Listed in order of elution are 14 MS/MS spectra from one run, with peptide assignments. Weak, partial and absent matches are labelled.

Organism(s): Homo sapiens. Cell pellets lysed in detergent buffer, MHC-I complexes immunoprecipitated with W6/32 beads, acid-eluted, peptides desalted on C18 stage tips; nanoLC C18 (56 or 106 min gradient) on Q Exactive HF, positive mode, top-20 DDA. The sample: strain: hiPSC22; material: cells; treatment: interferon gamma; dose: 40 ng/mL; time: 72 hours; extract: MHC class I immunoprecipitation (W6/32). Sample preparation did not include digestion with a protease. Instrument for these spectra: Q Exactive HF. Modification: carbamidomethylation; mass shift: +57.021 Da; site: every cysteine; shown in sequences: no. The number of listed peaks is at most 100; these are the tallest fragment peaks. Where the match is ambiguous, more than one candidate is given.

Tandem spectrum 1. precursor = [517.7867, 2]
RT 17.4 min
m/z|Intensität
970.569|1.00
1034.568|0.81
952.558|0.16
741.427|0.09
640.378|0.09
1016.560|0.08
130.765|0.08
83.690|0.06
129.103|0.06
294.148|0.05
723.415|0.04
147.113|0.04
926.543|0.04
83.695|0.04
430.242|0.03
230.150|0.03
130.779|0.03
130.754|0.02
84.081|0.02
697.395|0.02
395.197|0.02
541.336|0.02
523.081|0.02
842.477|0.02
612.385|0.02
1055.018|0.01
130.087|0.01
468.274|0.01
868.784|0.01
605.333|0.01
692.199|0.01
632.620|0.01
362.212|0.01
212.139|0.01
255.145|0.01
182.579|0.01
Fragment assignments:
294.148	y2 +KM[+15.9949]
395.197	y3 +T
605.333	y5 +PI
430.242	b4
640.378	b6 +PI
741.427	b7 +T
230.150	y2-CH4SO
541.336	y5-CH4SO
255.145	b5-H2O^2
723.415	b7-H2O
362.212	b7-H2O^2
612.385	a6
1034.568	precursor
84.081	imm K-NH3
Best hit: TATRPITKM[+15.9949] 90%
Elemental formula: C43H79N13O14S | Calculated monoisotopic mass: 1033.5590 Da

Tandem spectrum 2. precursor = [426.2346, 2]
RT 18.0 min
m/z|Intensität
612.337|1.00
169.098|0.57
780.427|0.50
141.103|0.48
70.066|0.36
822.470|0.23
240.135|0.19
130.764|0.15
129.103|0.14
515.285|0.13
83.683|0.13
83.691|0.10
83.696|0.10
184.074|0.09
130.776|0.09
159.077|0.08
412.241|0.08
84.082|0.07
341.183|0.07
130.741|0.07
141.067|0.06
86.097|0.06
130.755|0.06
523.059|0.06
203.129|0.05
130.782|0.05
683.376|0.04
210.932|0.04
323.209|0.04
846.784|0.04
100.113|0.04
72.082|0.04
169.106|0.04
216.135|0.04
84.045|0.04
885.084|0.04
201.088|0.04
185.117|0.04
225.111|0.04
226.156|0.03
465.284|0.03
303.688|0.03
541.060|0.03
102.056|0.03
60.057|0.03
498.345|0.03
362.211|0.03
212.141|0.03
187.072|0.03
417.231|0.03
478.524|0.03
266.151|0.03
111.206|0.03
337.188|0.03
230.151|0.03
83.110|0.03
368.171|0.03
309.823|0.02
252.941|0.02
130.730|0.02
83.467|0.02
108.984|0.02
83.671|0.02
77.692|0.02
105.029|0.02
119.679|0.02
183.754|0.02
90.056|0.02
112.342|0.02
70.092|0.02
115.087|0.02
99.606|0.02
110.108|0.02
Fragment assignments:
90.056	y1 +A
515.285	y5
612.337	y6 +P
683.376	y7 +A
780.427	y8 +P
169.098	b2 +AP
240.135	b3 +A
337.188	b4 +P
201.088	y2-H2O
141.103	a2
212.141	a3
417.231	precursor-H2O^2
226.156	int PK
266.151	int PAP
323.209	int PPK
70.066	imm P
84.045	imm E-H2O
84.082	imm K-NH3
102.056	imm E
Best hit: APAPPKAEA 80%; APAPKPEAA 10%
Different peptides fit this precursor.

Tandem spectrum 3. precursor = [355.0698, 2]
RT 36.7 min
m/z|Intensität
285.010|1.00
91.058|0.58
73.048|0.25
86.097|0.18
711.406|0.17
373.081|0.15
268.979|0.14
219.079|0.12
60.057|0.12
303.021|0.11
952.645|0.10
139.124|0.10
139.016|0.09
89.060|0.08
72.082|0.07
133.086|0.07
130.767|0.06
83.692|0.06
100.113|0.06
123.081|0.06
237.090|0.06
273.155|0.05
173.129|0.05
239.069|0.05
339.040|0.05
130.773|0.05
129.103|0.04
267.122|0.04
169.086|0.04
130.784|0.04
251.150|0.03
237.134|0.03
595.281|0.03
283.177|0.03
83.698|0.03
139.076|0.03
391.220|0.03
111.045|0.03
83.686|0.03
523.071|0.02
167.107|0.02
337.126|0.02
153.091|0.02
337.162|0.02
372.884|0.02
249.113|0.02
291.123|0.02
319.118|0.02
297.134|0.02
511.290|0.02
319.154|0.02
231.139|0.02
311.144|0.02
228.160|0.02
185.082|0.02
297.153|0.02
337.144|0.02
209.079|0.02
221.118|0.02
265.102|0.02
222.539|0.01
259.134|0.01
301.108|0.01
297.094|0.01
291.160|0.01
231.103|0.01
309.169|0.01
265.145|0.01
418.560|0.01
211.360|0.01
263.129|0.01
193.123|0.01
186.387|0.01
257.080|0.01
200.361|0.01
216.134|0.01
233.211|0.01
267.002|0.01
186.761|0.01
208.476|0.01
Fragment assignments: no ion series assigned
Best hit: no reliable match

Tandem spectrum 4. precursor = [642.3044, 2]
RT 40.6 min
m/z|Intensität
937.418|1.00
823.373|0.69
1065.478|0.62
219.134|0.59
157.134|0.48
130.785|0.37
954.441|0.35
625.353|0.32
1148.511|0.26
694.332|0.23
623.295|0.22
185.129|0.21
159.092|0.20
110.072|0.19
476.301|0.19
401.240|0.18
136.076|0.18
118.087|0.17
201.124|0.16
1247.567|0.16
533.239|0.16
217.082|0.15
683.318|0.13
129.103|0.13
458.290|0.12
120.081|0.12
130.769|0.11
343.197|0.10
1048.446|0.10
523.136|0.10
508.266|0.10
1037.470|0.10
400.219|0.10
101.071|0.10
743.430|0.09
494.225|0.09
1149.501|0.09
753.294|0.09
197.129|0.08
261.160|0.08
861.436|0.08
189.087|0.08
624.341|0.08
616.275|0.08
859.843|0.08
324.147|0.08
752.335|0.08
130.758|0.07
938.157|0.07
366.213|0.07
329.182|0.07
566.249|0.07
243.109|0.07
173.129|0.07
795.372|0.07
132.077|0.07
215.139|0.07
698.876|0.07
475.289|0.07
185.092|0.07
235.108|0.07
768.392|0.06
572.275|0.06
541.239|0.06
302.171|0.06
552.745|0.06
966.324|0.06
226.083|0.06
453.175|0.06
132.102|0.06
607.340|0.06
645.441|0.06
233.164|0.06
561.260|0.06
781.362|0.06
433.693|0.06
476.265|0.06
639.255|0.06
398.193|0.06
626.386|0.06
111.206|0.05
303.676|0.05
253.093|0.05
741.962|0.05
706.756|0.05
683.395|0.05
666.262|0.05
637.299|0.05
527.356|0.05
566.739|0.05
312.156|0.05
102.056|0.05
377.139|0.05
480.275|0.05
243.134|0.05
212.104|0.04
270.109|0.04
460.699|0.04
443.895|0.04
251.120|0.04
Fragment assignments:
118.087	y1 +V
219.134	y2 +T
185.129	b2 +AL
508.266	b4 +WH
623.295	b5 +D
694.332	b6 +A
823.373	b7 +E
937.418	b8 +N
1065.478	b9 +Q
533.239	b9^2
201.124	y2-H2O
329.182	y3-H2O
541.239	y9-H2O^2
460.699	b8-NH3^2
1048.446	b9-NH3
1148.511	b10-H2O
1149.501	b10-NH3
157.134	a2
480.275	a4
243.109	int NQ
253.093	int HD
324.147	int WH
453.175	int HDAE
101.071	imm Q
102.056	imm E
110.072	imm H
159.092	imm W
Best hit: ALWHDAENQTV 99%
Elemental formula: C56H82N16O19 | Calculated monoisotopic mass: 1282.5942 Da

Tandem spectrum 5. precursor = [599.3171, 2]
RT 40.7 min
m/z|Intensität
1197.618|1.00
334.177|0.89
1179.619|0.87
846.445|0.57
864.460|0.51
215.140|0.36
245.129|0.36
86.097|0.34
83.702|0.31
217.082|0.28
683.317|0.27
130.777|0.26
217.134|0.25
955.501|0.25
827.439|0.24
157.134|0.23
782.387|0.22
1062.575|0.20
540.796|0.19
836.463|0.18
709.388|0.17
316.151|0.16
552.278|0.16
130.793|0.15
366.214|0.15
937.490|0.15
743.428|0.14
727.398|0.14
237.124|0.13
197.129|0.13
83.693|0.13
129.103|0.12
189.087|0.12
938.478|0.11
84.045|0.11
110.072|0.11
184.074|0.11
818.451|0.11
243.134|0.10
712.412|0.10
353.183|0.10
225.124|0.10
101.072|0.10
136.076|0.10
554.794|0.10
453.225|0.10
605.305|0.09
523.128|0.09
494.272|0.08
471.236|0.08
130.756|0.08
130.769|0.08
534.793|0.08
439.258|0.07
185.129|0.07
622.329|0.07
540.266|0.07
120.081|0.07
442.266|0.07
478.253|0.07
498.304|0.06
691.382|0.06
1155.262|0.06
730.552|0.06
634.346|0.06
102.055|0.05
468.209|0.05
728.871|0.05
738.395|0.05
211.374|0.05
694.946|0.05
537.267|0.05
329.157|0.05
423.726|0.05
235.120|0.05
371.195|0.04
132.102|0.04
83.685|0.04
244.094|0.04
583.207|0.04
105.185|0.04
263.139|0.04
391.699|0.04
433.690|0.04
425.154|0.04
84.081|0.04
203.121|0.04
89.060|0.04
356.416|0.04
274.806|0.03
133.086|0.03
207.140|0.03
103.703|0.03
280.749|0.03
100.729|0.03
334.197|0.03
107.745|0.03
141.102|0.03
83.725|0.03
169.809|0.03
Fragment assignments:
237.124	y2 +FA
334.177	y3 +P
471.236	y4 +H
712.412	y6 +KI
827.439	y7 +D
955.501	y8 +Q
478.253	y8^2
534.793	y9^2 +L
243.134	b2 +EL
371.195	b3 +Q
727.398	b6 +DKI
864.460	b7 +H
554.794	b9^2 +PF
453.225	y4-H2O
937.490	y8-H2O
938.478	y8-NH3
225.124	b2-H2O
353.183	b3-H2O
468.209	b4-H2O
709.388	b6-H2O
846.445	b7-H2O
423.726	b7-H2O^2
102.055	a1
215.140	a2
836.463	a7
494.272	int DKIH
84.045	imm E-H2O
84.081	imm K-NH3
86.097	imm L/I
101.072	imm Q
110.072	imm H
120.081	imm F
Best hit: ELQDKIHPFA 99%
Elemental formula: C55H84N14O16 | Calculated monoisotopic mass: 1196.6190 Da

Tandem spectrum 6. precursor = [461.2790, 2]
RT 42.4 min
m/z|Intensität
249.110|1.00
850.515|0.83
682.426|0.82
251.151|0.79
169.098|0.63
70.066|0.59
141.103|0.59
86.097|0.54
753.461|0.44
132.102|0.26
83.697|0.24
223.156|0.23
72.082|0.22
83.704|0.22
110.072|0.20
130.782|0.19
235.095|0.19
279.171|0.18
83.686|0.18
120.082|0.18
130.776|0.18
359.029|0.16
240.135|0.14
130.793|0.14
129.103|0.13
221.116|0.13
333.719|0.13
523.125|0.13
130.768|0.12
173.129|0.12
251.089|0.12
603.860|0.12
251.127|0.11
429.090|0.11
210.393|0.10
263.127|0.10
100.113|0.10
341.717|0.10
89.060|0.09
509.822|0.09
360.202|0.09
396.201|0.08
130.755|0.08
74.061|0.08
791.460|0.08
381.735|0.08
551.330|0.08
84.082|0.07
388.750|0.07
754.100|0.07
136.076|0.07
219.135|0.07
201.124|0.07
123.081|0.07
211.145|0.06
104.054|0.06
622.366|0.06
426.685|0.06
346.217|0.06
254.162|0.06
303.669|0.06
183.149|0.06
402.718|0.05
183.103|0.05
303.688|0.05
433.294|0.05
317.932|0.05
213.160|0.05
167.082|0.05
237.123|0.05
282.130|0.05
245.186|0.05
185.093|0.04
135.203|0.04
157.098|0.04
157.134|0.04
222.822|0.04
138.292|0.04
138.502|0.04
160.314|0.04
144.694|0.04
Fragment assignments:
132.102	y1 +L
245.186	y2 +L
682.426	y6
341.717	y6^2
753.461	y7 +A
850.515	y8 +P
169.098	b2 +AP
240.135	b3 +A
141.103	a2
551.330	int PRPSL
70.066	imm P
86.097	imm L/I
Best hit: APAPRPSLL 35%; APASPLRPL 30%
Different peptides fit this precursor.

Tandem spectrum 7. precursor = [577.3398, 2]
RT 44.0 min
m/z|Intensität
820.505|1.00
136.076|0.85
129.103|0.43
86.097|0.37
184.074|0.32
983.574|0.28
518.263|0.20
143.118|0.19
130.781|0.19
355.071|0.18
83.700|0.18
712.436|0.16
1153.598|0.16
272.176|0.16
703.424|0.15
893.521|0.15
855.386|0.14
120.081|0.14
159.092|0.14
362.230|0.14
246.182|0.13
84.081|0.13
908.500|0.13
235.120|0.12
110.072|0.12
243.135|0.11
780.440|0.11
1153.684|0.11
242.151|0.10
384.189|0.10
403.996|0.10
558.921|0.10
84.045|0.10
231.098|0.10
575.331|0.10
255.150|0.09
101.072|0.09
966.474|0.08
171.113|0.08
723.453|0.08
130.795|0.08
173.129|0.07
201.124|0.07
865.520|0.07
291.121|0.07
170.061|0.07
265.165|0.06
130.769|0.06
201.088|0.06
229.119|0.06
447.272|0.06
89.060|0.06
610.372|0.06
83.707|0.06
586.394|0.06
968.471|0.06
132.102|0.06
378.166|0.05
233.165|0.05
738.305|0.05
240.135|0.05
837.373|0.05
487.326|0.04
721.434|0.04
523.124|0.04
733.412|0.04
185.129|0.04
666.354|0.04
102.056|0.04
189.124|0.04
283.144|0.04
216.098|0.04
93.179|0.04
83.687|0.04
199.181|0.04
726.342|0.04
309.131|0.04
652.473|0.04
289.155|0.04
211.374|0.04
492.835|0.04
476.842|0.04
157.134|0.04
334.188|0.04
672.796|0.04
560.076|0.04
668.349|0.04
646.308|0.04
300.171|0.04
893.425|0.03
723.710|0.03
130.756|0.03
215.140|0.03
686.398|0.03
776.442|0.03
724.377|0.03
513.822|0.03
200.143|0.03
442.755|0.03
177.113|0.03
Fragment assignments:
246.182	y2 +KV
487.326	y4 +LQ
586.394	y5 +V
723.453	y6 +H
362.230	y6^2
820.505	y7 +P
983.574	y8 +Y
171.113	b2 +GL
780.440	b7
908.500	b8 +Q
143.118	a2
334.188	int PHV
447.272	int PHVL
575.331	int PHVLQ
703.424	int PHVLQK
84.045	imm Q-NH3
84.081	imm K-NH3
86.097	imm L/I
101.072	imm Q
110.072	imm H
136.076	imm Y
Best hit: GLYPHVLQKV 99%
Elemental formula: C55H88N14O13 | Calculated monoisotopic mass: 1152.6655 Da
Probably mixed in: WLEENVHEV [z=2] - b2 300.171, y3 384.189, y6 726.342, y7 855.386, y8 968.471

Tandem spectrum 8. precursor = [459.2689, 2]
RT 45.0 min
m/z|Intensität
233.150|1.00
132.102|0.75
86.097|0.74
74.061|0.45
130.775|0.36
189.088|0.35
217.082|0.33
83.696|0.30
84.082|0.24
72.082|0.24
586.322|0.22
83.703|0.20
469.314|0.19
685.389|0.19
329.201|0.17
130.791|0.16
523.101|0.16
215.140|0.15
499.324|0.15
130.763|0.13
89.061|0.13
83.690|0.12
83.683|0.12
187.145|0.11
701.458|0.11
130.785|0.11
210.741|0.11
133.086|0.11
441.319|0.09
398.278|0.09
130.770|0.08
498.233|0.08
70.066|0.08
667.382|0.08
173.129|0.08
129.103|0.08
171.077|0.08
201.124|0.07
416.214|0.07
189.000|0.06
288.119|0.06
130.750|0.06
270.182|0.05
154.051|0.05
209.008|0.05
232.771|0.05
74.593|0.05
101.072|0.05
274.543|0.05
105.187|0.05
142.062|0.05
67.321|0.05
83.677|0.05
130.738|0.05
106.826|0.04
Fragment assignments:
132.102	y1 +L
233.150	y2 +T
701.458	y7
217.082	b2 +SE
288.119	b3 +A
416.214	b4 +K
586.322	b6 +GL
685.389	b7 +V
215.140	y2-H2O
667.382	b7-H2O
189.088	a2
173.129	int VT-CO
201.124	int VT
270.182	int GLV
398.278	int KGLV
72.082	imm V
74.061	imm T
84.082	imm K-NH3
86.097	imm L/I
Best hit: SEAKGLVTL 99%
Elemental formula: C40H72N10O14 | Calculated monoisotopic mass: 916.5229 Da

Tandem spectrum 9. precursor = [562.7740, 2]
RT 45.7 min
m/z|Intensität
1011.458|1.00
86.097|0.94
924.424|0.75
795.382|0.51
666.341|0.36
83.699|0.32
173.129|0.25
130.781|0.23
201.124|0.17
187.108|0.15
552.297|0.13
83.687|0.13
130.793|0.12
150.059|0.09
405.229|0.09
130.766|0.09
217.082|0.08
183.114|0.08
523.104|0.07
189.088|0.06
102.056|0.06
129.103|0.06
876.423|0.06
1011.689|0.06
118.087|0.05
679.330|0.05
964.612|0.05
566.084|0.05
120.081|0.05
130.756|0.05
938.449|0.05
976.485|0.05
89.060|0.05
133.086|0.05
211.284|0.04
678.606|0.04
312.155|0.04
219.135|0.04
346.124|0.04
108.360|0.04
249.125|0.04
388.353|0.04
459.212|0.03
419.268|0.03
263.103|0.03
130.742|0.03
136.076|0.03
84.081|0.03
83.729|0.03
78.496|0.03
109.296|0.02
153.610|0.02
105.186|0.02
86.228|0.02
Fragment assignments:
150.059	y1 +M
249.125	y2 +V
405.229	y3 +R
552.297	y4 +F
666.341	y5 +N
795.382	y6 +E
924.424	y7 +E
1011.458	y8 +S
201.124	b2 +IS
459.212	b4 +EE
876.423	b7 +NFR
183.114	b2-H2O
312.155	b3-H2O
173.129	a2
189.088	int SE-CO
217.082	int SE
346.124	int SEE
86.097	imm L/I
102.056	imm E
120.081	imm F
Best hit: ISEENFRVM 99%
Elemental formula: C48H77N13O16S | Calculated monoisotopic mass: 1123.5332 Da

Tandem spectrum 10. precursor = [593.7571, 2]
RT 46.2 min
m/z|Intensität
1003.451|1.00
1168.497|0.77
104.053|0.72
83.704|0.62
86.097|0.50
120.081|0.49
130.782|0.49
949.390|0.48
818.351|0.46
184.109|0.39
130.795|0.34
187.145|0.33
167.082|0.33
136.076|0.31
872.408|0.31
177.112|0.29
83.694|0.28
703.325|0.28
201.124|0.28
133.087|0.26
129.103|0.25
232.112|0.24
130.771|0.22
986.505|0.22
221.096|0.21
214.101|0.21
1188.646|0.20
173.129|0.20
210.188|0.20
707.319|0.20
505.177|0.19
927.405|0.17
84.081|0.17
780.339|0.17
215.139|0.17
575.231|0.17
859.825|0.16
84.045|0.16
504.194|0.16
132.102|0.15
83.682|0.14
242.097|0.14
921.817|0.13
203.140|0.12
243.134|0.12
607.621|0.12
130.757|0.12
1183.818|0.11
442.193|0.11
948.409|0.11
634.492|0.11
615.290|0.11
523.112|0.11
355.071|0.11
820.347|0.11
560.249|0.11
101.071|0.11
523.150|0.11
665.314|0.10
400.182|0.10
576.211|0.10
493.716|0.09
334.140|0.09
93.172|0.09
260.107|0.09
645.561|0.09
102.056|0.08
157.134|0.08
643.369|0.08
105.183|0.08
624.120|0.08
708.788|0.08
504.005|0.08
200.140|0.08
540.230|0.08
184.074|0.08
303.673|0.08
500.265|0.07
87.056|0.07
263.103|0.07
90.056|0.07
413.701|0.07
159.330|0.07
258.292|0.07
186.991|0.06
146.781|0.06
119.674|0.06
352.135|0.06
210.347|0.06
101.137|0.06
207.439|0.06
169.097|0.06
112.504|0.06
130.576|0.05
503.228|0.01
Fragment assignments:
90.056	y1 +A
221.096	y2 +M
352.135	y3 +M
665.314	y6 +AKN
780.339	y7 +D
927.405	y8 +F
260.107	b2 +QM
242.097	b2-H2O
504.194	b4-H2O
505.177	b4-NH3
575.231	b5-H2O
576.211	b5-NH3
703.325	b6-H2O
818.351	b7-NH3
948.409	b8-H2O
949.390	b8-NH3
540.230	b9-H2O^2
101.071	a1
232.112	a2
334.140	int FDA
84.045	imm Q-NH3
84.081	imm K-NH3
87.056	imm N
104.053	imm M
120.081	imm F
Best hit: QMFDAKNMMA 99%
Elemental formula: C49H79N13O15S3 | Calculated monoisotopic mass: 1185.4981 Da

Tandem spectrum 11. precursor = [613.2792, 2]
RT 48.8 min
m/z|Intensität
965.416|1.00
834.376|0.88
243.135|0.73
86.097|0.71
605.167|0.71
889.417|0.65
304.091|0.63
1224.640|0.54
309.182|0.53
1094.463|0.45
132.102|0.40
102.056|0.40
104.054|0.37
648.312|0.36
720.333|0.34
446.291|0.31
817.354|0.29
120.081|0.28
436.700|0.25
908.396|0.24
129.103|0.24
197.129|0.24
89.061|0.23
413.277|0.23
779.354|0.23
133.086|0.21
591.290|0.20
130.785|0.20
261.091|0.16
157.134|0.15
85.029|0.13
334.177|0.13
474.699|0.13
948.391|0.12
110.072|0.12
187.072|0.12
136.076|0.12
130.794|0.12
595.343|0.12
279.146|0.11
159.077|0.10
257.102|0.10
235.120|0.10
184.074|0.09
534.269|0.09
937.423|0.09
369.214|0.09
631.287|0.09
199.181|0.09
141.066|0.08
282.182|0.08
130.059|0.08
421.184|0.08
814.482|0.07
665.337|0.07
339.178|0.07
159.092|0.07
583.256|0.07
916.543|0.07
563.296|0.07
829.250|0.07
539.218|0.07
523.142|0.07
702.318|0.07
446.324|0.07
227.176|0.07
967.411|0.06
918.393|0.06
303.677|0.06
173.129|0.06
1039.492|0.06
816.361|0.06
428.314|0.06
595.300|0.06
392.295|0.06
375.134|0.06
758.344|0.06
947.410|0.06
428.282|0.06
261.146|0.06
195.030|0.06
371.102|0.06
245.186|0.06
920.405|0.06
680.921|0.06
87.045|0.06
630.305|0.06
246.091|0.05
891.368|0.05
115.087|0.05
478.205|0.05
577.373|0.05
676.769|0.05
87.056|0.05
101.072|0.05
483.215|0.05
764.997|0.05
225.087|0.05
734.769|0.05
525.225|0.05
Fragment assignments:
132.102	y1 +L
261.146	y2 +E
1039.492	y9
187.072	b2 +GE
421.184	b4 +PH
478.205	b5 +G
591.290	b6 +L
720.333	b7 +E
834.376	b8 +N
965.416	b9 +M
483.215	b9^2
1094.463	b10 +E
243.135	y2-H2O
702.318	b7-H2O
816.361	b8-H2O
817.354	b8-NH3
947.410	b9-H2O
948.391	b9-NH3
474.699	b9-NH3^2
539.218	b10-NH3^2
159.077	a2
563.296	a6
937.423	a9
375.134	int ENM
534.269	int PHGLE
648.312	int PHGLEN
86.097	imm L/I
87.056	imm N
102.056	imm E
104.054	imm M
110.072	imm H
Best hit: GEPHGLENMEL 99%
Elemental formula: C51H80N14O19S | Calculated monoisotopic mass: 1224.5445 Da

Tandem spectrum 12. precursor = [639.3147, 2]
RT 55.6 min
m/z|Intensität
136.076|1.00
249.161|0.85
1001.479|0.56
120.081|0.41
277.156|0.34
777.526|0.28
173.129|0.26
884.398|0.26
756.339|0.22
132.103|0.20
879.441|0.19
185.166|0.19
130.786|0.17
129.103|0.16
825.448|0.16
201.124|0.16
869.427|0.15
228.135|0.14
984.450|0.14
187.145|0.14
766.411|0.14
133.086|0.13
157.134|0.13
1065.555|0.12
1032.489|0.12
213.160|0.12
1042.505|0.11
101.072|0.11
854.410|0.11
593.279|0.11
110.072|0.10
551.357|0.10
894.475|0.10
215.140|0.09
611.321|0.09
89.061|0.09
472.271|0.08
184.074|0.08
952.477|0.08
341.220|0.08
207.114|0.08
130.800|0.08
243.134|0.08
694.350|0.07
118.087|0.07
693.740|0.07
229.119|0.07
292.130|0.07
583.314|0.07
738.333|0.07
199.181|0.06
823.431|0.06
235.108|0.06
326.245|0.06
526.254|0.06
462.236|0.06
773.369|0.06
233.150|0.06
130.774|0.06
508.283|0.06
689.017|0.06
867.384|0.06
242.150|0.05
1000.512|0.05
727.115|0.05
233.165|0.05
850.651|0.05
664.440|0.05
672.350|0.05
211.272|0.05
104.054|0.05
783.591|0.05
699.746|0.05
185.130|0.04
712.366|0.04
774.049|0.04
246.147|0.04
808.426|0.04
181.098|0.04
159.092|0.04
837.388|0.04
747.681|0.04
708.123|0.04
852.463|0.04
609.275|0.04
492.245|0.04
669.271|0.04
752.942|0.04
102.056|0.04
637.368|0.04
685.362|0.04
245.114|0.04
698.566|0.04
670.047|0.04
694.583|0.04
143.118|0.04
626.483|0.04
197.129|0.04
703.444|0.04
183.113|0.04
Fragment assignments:
118.087	y1 +V
246.147	y2 +Q
854.410	y7
1001.479	y8 +F
277.156	b2 +YL
869.427	b7
1032.489	b8 +Y
228.135	y2-H2O
229.119	y2-NH3
837.388	y7-NH3
984.450	y8-NH3
249.161	a2
462.236	int FGKE
101.072	imm Q
102.056	imm E
104.054	imm M
120.081	imm F
136.076	imm Y
Best hit: YLFGKEMYQV 99%
Elemental formula: C61H88N12O16S | Calculated monoisotopic mass: 1276.6162 Da

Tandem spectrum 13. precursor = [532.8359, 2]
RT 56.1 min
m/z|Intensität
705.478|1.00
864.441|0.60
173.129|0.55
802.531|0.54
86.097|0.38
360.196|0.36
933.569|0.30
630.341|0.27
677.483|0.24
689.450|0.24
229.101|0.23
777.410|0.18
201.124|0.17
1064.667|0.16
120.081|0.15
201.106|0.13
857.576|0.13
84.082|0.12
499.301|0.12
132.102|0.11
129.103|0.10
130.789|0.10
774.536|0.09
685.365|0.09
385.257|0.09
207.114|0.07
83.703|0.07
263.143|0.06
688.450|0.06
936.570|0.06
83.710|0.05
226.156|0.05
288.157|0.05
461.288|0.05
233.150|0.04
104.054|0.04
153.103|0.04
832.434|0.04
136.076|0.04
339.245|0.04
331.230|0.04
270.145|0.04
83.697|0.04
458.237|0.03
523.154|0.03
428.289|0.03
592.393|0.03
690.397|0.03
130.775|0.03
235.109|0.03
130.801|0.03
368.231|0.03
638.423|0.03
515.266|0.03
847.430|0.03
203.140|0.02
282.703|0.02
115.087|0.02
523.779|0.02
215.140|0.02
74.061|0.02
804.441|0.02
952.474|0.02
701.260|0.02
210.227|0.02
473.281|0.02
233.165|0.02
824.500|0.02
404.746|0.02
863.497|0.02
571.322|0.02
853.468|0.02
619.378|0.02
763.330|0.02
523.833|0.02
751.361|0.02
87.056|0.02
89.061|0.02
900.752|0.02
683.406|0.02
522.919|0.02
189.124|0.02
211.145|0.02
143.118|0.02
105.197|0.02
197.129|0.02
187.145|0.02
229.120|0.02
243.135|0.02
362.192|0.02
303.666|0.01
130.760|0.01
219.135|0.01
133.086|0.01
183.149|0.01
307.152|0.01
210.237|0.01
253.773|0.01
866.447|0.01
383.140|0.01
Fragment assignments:
132.102	y1 +L
263.143	y2 +M
360.196	y3 +P
473.281	y4 +I
936.570	y8
226.156	b2 +KP
592.393	b5 +RPI
705.478	b6 +I
802.531	b7 +P
933.569	b8 +M
688.450	b6-NH3
677.483	a6
774.536	a7
523.833	precursor-H2O^2
1064.667	precursor
84.082	imm K-NH3
86.097	imm L/I
104.054	imm M
Best hit: KPRPIIPML 99%
Elemental formula: C50H89N13O10S | Calculated monoisotopic mass: 1063.6576 Da
Probably mixed in: SLSFMNPRL [z=2] - b2 201.124, b3 288.157, y3 385.257, y4 499.301, y5 630.341, y6 777.410, y7 864.441

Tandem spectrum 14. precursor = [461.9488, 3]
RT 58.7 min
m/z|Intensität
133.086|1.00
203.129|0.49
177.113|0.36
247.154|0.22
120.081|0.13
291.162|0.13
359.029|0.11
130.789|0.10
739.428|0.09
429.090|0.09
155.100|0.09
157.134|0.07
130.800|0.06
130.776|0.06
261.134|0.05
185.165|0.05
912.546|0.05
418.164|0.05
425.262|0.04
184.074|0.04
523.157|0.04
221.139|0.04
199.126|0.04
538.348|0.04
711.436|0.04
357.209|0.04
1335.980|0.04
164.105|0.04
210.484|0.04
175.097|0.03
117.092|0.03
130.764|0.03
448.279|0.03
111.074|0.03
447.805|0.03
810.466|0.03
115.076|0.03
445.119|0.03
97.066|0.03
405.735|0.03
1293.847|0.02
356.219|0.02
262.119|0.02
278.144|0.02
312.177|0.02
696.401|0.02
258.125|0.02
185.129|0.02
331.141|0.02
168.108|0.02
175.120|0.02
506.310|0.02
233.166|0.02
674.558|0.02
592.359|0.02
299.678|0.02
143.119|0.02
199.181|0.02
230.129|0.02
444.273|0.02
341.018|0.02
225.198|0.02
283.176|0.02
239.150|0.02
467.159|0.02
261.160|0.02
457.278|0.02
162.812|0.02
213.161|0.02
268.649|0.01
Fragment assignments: no ion series assigned
Best hit: no confident match